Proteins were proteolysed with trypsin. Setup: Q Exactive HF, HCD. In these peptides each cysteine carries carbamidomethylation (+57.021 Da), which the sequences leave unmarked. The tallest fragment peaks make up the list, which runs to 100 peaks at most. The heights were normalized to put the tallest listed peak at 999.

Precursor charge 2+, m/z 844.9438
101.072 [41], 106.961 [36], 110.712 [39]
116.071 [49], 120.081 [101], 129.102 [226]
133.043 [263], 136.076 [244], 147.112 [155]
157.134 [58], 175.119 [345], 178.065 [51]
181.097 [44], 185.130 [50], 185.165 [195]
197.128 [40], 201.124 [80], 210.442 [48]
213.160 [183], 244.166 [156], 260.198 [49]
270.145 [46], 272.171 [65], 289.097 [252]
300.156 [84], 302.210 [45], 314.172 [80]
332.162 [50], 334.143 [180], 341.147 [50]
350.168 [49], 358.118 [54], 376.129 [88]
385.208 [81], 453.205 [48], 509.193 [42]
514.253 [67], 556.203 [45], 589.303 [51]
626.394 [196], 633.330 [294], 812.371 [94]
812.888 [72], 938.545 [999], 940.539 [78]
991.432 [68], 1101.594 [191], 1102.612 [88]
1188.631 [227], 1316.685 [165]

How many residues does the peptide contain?
Peptide length = 15 residues.

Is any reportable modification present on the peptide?
No.

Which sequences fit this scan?
VLCQSYPNTPGLAIR
Reliability: 0.99

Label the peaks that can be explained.
175.119 y1, 626.394 y6, 938.545 y9, 1101.594 y10, 1188.631 y11, 1316.685 y12, 213.160 b2, 185.165 a2, 157.134 internal LA-CO, 185.130 internal LA, 289.097 internal CQ, 358.118 internal CQS-H2O, 376.129 internal CQS, 101.072 Imm-Q, 133.043 Imm-C(cam), 136.076 Imm-Y